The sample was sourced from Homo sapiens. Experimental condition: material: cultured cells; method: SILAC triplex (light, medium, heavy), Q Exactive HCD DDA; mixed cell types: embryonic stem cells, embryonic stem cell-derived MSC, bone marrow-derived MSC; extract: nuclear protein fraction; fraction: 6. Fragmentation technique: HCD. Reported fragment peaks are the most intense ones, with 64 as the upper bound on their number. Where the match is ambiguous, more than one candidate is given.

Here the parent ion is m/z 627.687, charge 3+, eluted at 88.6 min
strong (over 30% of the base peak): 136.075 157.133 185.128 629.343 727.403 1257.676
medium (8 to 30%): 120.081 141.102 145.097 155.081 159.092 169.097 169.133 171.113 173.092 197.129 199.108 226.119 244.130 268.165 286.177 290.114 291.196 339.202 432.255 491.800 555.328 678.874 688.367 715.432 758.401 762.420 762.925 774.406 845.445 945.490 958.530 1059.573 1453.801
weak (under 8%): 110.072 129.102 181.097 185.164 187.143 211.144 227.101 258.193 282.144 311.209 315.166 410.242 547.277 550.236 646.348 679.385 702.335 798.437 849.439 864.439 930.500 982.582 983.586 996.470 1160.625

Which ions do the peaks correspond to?
432.255 y3 +REK
547.277 y4 +D
646.348 y5 +V
774.406 y6 +Q
845.445 y7 +A
958.530 y8 +L
1059.573 y9 +T
1160.625 y10 +T
1257.676 y11 +P
629.343 y11^2
678.874 y12^2 +V
1453.801 y13 +P
727.403 y13^2
762.925 y14^2 +A
798.437 y15^2 +A
185.128 b2 +LA
286.177 b3 +T
129.102 y1-H2O
315.166 y5-NH3^2
268.165 b3-H2O
339.202 b4-H2O
410.242 b5-H2O
157.133 a2
141.102 int(AP-CO)
145.097 int(AT-CO)
155.081 int(AT-H2O)
169.097 int(AP)
169.133 int(PV-CO)
171.113 int(PT-CO)
173.092 int(AT)
181.097 int(PT-H2O)
197.129 int(PV)
199.108 int(PT)
226.119 int(ATA-H2O)
244.130 int(ATA)

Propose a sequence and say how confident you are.
LATAAPVPTTLAQVDREK 99%